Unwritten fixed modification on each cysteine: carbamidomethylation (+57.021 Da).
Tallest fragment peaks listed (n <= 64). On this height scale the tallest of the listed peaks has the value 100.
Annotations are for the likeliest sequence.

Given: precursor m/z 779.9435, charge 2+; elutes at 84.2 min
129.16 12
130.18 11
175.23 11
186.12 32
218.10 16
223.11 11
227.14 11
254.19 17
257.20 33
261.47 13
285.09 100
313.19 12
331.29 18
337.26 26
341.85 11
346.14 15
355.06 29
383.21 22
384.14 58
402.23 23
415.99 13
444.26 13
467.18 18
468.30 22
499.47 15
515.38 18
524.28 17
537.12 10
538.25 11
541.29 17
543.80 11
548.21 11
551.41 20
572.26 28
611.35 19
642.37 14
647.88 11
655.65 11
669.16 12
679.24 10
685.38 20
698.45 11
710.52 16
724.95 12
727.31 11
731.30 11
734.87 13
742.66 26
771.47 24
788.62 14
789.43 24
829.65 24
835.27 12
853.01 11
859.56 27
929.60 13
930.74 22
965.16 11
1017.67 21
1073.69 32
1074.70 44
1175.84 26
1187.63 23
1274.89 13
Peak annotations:
218.10  y2 +AK
331.29  y3 +I
402.23  y4 +A
515.38  y5 +L
572.26  y6 +G
685.38  y7 +I
742.66  y8 +G
829.65  y9 +S
930.74  y10 +T
1017.67  y11 +S
1074.70  y12 +G
1175.84  y13 +T
1274.89  y14 +V
186.12  b2 +(carb)-AA
285.09  b3 +V
384.14  b4 +V
129.16  y1-H2O
313.19  y3-H2O
467.18  b5-H2O
524.28  b6-H2O
611.35  b7-H2O
257.20  a3
Match: (carb)-AAVVTGSTSGIGLAIAK - 0.85
Chemical formula: C67H119N19O23; Theoretical neutral mass: 1557.8726 Da; Mass error: -0.1 ppm; Matched intensity: 48%; Bonds covered: 14 of 16; Protein: 3-hydroxybutyrate dehydrogenase (BK022_13115, A0A1S1P4Y2)

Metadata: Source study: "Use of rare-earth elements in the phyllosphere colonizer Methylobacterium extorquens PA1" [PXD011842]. The sample material stems from Methylorubrum extorquens PA1. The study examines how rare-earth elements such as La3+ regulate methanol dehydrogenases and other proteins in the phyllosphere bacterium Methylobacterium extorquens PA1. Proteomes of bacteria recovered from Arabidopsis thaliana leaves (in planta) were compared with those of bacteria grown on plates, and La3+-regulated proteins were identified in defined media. The sample: strain: PA1; material: bacterial cells. Digestion of the proteins employed trypsin. Note that the data were acquired on Orbitrap Fusion with HCD fragmentation. Fragment m/z values are accurate only to about 0.5.